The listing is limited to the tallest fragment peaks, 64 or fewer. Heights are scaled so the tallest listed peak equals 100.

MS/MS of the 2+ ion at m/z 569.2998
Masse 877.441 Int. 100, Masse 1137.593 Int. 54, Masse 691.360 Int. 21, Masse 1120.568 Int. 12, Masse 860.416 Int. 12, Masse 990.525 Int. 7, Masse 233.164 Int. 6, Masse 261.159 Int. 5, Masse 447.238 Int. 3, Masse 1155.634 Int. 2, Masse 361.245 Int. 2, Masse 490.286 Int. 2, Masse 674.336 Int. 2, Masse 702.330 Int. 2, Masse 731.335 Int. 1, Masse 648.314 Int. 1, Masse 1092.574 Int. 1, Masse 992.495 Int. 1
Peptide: FIWNSEK(hib)K (good, 90%)
Modifications: hydroxyisobutyrylation on K7; Precursor error: -1.4 ppm; Explained intensity: 92%; Backbone bonds with an ion: 5 of 7; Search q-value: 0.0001; Organism: Mus musculus; Precursor neutral mass: 1136.585 Da; Residues the ladder does not order: N4-S5, K7-K8
Matched peaks:
a2+ 233.164
b2+ 261.159
y2+ 361.245
b3+ 447.238
y3+ 490.286
b5+ 648.314
y5-NH3+ 674.336
y5+ 691.360
y6-NH3+ 860.416
y6+ 877.441
y7+ 990.525
precursor+ 1137.593

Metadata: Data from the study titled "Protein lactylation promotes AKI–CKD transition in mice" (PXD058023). The analysed material came from Mus musculus. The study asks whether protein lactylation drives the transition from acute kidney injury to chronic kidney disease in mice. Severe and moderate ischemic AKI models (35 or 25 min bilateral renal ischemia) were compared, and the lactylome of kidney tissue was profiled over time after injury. Recorded for this sample: material: kidney. Digestion: trypsin. Spectra were acquired on timsTOF Pro. These are deconvoluted peaks, so an ion of higher charge, the precursor included, can appear at its 1+ m/z.